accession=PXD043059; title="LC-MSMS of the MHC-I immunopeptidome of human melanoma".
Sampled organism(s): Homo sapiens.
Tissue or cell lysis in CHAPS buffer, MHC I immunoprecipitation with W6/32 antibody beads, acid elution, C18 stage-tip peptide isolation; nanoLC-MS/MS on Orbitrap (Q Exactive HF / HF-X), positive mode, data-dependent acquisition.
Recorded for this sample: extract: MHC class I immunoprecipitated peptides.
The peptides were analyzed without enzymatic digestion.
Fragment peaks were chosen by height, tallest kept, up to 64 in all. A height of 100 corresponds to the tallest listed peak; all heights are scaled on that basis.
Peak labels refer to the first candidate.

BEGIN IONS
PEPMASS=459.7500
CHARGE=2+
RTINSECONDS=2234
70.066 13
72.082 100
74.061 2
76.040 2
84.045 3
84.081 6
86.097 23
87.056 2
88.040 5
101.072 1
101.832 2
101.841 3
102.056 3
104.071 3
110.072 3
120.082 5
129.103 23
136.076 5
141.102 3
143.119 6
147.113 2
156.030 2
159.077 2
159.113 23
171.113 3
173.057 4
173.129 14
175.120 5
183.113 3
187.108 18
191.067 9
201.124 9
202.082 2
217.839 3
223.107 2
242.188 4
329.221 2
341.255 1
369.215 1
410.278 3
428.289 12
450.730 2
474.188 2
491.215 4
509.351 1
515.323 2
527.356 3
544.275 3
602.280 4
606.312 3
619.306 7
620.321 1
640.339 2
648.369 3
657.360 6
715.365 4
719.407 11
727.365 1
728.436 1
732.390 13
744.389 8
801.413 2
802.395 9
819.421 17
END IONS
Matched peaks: y1 76.04 | y2 191.07 | y5 491.22 | y6 619.31 | y7 732.39 | y8 819.42 | b2 187.11 | b4 428.29 | b5 527.36 | b7 728.44 | y2-H2O 173.06 | y5-NH3 474.19 | y6-NH3 602.28 | y7-NH3 715.37 | y8-H2O 801.41 | y8-NH3 802.40 | b4-H2O 410.28 | b5-H2O 509.35 | a2 159.11 | internal-SL-CO 173.13 | internal-SL-H2O 183.11 | internal-SL 201.12 | internal-SN 202.08 | internal-LK 242.19 | internal-SLK 329.22 | internal-LKV 341.26 | imm. V 72.08 | imm. K-NH3 84.08 | imm. L/I 86.10 | imm. N 87.06 | imm. D 88.04
Proposed peptide: VSLKVSNDG
Certainty: 99%
Mods: none | Calculated mass: 917.4818 Da | Precursor error: +4.0 ppm | Protein match: Melanocyte protein PMEL (PMEL, P40967) | Protein positions: 66-74 | Species: Homo sapiens | Measured neutral mass: 917.485 Da